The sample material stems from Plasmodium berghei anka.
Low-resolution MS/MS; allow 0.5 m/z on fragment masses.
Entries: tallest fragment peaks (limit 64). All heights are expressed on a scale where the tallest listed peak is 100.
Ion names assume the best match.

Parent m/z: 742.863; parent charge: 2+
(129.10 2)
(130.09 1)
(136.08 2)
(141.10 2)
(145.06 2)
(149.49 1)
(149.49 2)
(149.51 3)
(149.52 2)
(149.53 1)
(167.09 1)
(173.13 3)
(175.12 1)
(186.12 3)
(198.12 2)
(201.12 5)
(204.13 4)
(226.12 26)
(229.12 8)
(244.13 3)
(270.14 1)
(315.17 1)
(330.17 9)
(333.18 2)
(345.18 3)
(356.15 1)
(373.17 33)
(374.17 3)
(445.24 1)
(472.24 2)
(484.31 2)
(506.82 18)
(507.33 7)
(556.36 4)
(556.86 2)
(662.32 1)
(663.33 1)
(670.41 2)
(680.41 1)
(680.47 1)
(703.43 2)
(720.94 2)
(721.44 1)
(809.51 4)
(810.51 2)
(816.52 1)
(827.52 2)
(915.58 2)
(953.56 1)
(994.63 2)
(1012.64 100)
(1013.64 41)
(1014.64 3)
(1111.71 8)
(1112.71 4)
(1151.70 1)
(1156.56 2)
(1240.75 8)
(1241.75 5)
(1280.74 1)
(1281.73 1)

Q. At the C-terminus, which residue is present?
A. Lysine, symbol K.

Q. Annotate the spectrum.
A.
b2 +KD	244.13
y1-H2O	129.10
b2-H2O	226.12
b6-H3PO4	670.41
b9-H3PO4	1012.64
b9-H3PO4(2+)	506.82
b10-H3PO4	1111.71
b11-H3PO4	1240.75
b9-H3PO4 isotope	1013.64
b10-H3PO4 isotope	1112.71

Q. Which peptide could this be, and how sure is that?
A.
1) KDLMS(+79.97)IDNLVEK - 99%

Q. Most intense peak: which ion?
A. The m/z 1012.64 peak is b9-H3PO4, meaning the first 9 residues (KDLMSIDNL), charge 1+ after loss of phosphoric acid.

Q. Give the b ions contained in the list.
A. b2.